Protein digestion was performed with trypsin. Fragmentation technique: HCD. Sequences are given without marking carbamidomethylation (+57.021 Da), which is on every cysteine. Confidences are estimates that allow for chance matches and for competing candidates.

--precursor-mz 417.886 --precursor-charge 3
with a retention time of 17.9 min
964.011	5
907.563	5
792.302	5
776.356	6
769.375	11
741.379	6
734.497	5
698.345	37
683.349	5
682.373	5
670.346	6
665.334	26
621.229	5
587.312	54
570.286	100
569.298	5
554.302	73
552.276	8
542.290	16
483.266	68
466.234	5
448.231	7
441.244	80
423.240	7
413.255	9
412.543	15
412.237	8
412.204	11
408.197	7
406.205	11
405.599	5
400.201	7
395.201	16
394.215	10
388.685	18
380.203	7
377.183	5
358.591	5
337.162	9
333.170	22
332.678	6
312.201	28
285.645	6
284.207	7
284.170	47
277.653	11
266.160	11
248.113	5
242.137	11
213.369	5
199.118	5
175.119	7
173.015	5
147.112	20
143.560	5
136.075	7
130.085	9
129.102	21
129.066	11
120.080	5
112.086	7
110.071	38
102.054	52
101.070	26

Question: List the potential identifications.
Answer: (ac)-RLEEQAAQHK, probability 0.99

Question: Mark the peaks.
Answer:
b4: 570.286
b3: 441.244
y5: 554.302
y4: 483.266
Imm-E: 102.054
y2: 284.170
Imm-H: 110.071
b5: 698.345
b2: 312.201
y6-17: 665.334
Imm-Q: 101.070
y6-17^2: 333.170
y1-18: 129.102
y1: 147.112
a4: 542.290
y3-17: 395.201
y5^2: 277.653
y7^2: 406.205
y4^2: 242.137
b6: 769.375
p-17^3: 412.204
y2-18: 266.160
y3-18: 394.215
y1-17: 130.085
AQH internal: 337.162
b4-18: 552.276
Imm-R-17: 112.086
a2: 284.207
AAQH internal: 408.197
a5: 670.346
b4^2: 285.645
y4-17: 466.234
b1: 199.118